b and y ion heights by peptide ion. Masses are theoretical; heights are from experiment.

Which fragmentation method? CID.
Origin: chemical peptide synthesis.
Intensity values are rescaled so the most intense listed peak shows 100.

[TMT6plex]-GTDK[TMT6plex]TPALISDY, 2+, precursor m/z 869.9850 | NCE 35
388.239 <1> <b2>
503.266 <20> <b3>
565.335 <22> <b7²⁺>
621.877 <50> <b8²⁺>
678.419 <45> <b9²⁺>
721.935 <18> <b10²⁺>
778.398 <12> <y7>
779.448 <100> <b11²⁺>
860.524 <10> <b4>
961.572 <9> <b5>
1129.662 <3> <b7>
1236.704 <17> <y9>
1242.746 <3> <b8>
1355.830 <1> <b9>

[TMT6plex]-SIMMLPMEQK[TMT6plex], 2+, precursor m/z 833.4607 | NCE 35
317.202 <9> <b1>
376.276 <12> <y1>
430.286 <12> <b2>
431.239 <3> <y5²⁺>
487.781 <5> <y6²⁺>
504.334 <13> <y2>
561.327 <26> <b3>
633.377 <7> <y3>
692.367 <52> <b4>
764.417 <4> <y4>
805.451 <78> <b5>
861.470 <100> <y5>
902.504 <2> <b6>
974.554 <24> <y6>
1033.545 <3> <b7>
1105.595 <17> <y7>
1162.587 <10> <b8>
1236.635 <18> <y8>
1290.646 <6> <b9>
1349.719 <7> <y9>

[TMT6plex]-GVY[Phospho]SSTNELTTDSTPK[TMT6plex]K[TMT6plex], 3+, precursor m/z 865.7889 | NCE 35
287.192 <5> <b1>
376.276 <16> <y1>
386.260 <12> <b2>
415.797 <40> <y3²⁺>
466.321 <12> <y4²⁺>
509.837 <100> <y5²⁺>
567.350 <9> <y6²⁺>
617.874 <16> <y7²⁺>
629.290 <9> <b3>
668.398 <19> <y8²⁺>
716.322 <12> <b4>
724.940 <26> <y9²⁺>
733.534 <7> <y2>
789.461 <12> <y10²⁺>
803.354 <7> <b5>
830.586 <70> <y3>
846.483 <19> <y11²⁺>
897.006 <9> <y12²⁺>
904.401 <2> <b6>
931.634 <14> <y4>
940.522 <12> <y13²⁺>
984.039 <9> <y14²⁺>
1018.444 <28> <b7>
1105.553 <9> <y15²⁺>
1110.546 <9> <b16²⁺>
1133.693 <16> <y6>
1147.487 <23> <b8>
1155.088 <9> <y16²⁺>
1234.741 <12> <y7>
1260.571 <16> <b9>
1335.788 <12> <y8>
1577.693 <28> <b12>

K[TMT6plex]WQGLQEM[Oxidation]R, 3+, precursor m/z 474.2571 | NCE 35
175.119 <33> <y1>
272.676 <39> <b2²⁺>
290.131 <5> <y4²⁺>
322.154 <11> <y2>
336.705 <47> <b3²⁺>
346.673 <11> <y5²⁺>
365.216 <33> <b4²⁺>
375.184 <35> <y6²⁺>
421.758 <100> <b5²⁺>
439.213 <79> <y7²⁺>
451.197 <44> <y3>
485.787 <26> <b6²⁺>
532.253 <14> <y8²⁺>
544.344 <77> <b2>
550.309 <29> <b7²⁺>
579.255 <61> <y4>
623.826 <8> <b8²⁺>
672.403 <15> <b3>
692.340 <8> <y5>
729.424 <8> <b4>
749.361 <67> <y6>
842.509 <3> <b5>
877.420 <3> <y7>

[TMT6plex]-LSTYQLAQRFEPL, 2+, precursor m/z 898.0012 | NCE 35
343.254 <4> <b1>
358.197 <2> <y3>
430.286 <2> <b2>
487.277 <5> <y8²⁺>
531.334 <8> <b3>
632.838 <1> <y10²⁺>
645.872 <10> <b9²⁺>
661.367 <5> <y5>
683.362 <2> <y11²⁺>
694.397 <3> <b4>
719.406 <9> <b10²⁺>
726.878 <2> <y12²⁺>
783.927 <100> <b11²⁺>
789.425 <3> <y6>
822.456 <7> <b5>
832.454 <28> <b12²⁺>
860.462 <6> <y7>
935.540 <6> <b6>
973.547 <4> <y8>
1006.577 <5> <b7>
1101.605 <2> <y9>
1134.636 <4> <b8>
1264.668 <6> <y10>
1365.716 <3> <y11>
1437.805 <1> <b10>
1452.748 <8> <y12>
1566.848 <6> <b11>

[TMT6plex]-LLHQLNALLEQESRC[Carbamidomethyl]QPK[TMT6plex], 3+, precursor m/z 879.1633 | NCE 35
297.202 <2> <b3²⁺>
301.197 <2> <y3²⁺>
343.254 <32> <b1>
361.232 <8> <b4²⁺>
376.276 <43> <y1>
417.774 <2> <b5²⁺>
456.338 <30> <b2>
459.263 <3> <y5²⁺>
473.328 <48> <y2>
474.795 <21> <b6²⁺>
502.779 <21> <y6²⁺>
510.314 <22> <b7²⁺>
566.856 <14> <b8²⁺>
593.397 <25> <b3>
601.387 <10> <y3>
623.398 <6> <b9²⁺>
631.330 <56> <y8²⁺>
687.919 <11> <b10²⁺>
695.851 <10> <y9²⁺>
721.456 <30> <b4>
751.948 <8> <b11²⁺>
752.393 <14> <y10²⁺>
761.418 <21> <y4>
808.935 <11> <y11²⁺>
816.470 <14> <b12²⁺>
834.540 <27> <b5>
844.454 <27> <y12²⁺>
859.986 <75> <b13²⁺>
901.475 <17> <y13²⁺>
917.519 <5> <y5>
938.036 <11> <b14²⁺>
948.583 <13> <b6>
958.017 <29> <y14²⁺>
1004.551 <25> <y6>
1018.051 <10> <b15²⁺>
1019.620 <19> <b7>
1022.046 <70> <y15²⁺>
1082.081 <49> <b16²⁺>
1090.576 <100> <y16²⁺>
1130.607 <25> <b17²⁺>
1132.704 <13> <b8>
1133.594 <13> <y7>
1147.118 <79> <y17²⁺>
1245.788 <13> <b9>
1261.652 <8> <y8>
1374.831 <11> <b10>
1390.695 <8> <y9>
1502.889 <3> <b11>
1503.779 <8> <y10>
1631.932 <5> <b12>
1801.943 <3> <y13>

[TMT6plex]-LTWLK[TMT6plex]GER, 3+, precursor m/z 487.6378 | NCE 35
175.119 <14> <y1>
343.254 <6> <b1>
359.724 <2> <y4²⁺>
361.183 <3> <y3>
416.266 <3> <y5²⁺>
444.302 <6> <b2>
509.306 <4> <y6²⁺>
550.865 <36> <b5²⁺>
559.830 <19> <y7²⁺>
579.376 <14> <b6²⁺>
630.381 <30> <b3>
643.897 <100> <b7²⁺>
743.465 <2> <b4>

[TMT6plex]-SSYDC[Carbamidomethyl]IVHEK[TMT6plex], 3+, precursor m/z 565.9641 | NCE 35
317.202 <2> <b1>
321.692 <65> <y3²⁺>
371.226 <17> <y4²⁺>
376.276 <53> <y1>
404.234 <6> <b2>
427.768 <2> <y5²⁺>
505.318 <91> <y2>
507.784 <86> <y6²⁺>
596.287 <27> <b8²⁺>
642.377 <100> <y3>
646.829 <6> <y8²⁺>
660.808 <28> <b9²⁺>
682.325 <47> <b4>
690.345 <2> <y9²⁺>
741.446 <27> <y4>
842.355 <36> <b5>
854.530 <1> <y5>
955.439 <37> <b6>
1054.508 <40> <b7>

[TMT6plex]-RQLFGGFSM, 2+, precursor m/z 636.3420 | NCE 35
237.090 <13> <y2>
386.271 <8> <b1>
387.745 <8> <b4²⁺>
416.256 <9> <b5²⁺>
444.766 <26> <b6²⁺>
498.202 <2> <y5>
514.330 <6> <b2>
518.300 <62> <b7²⁺>
561.817 <100> <b8²⁺>
758.354 <6> <y7>
774.482 <13> <b4>
831.504 <8> <b5>
888.525 <17> <b6>
1035.594 <19> <b7>
1122.626 <4> <b8>

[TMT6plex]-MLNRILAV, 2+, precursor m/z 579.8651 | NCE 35
189.123 <5> <y2>
302.207 <2> <y3>
343.221 <10> <y6²⁺>
361.211 <28> <b1>
372.723 <75> <b4²⁺>
399.763 <4> <y7²⁺>
415.292 <10> <y4>
429.265 <30> <b5²⁺>
474.295 <26> <b2>
485.807 <68> <b6²⁺>
521.326 <100> <b7²⁺>
588.338 <11> <b3>
685.436 <14> <y6>
744.439 <5> <b4>
798.520 <41> <y7>
857.523 <4> <b5>
970.607 <10> <b6>
1041.644 <3> <b7>

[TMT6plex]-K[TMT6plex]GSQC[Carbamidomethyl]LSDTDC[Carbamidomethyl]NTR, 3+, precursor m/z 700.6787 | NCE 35
275.624 <2> <y4²⁺>
276.167 <2> <y2>
294.218 <2> <b1²⁺>
322.728 <1> <b2²⁺>
366.244 <5> <b3²⁺>
390.210 <4> <y3>
430.274 <8> <b4²⁺>
510.289 <32> <b5²⁺>
541.233 <2> <y9²⁺>
550.240 <59> <y4>
566.831 <29> <b6²⁺>
587.428 <5> <b1>
610.347 <8> <b7²⁺>
621.248 <6> <y10²⁺>
644.450 <4> <b2>
665.267 <9> <y5>
667.861 <75> <b8²⁺>
685.277 <11> <y11²⁺>
718.384 <2> <b9²⁺>
731.482 <3> <b3>
757.304 <1> <y13²⁺>
766.315 <45> <y6>
775.898 <100> <b10²⁺>
855.913 <6> <b11²⁺>
859.540 <5> <b4>
881.342 <7> <y7>
912.935 <9> <b12²⁺>
963.458 <12> <b13²⁺>
968.374 <18> <y8>
1081.458 <6> <y9>
1241.489 <3> <y10>